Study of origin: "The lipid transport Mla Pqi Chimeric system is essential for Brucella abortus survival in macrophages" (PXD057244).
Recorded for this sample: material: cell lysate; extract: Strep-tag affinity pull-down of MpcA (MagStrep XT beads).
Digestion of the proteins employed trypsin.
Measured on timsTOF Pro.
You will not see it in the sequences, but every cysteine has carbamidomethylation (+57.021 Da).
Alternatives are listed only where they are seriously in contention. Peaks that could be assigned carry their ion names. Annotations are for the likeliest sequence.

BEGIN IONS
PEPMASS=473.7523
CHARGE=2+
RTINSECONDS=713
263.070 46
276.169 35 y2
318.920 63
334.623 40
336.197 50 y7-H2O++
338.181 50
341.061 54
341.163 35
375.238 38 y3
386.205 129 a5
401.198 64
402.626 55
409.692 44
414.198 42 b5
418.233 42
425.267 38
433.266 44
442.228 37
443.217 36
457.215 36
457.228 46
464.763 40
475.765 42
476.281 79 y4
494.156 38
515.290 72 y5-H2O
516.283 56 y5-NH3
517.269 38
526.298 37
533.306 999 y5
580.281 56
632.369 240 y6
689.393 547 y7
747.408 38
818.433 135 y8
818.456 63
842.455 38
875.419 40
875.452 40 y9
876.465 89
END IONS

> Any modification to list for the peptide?
No modifications to list.

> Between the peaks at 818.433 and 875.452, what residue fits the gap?
Measured gap 57.019 versus residue mass 57.021: a match to glycine (G).

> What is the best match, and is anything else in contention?
  AGEGVGTVTR (confident, 99%)

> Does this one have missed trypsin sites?
Missed sites: 0.

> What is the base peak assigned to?
The identity of the m/z 533.306 peak is y5: the last 5 residues (GTVTR), charge 1+.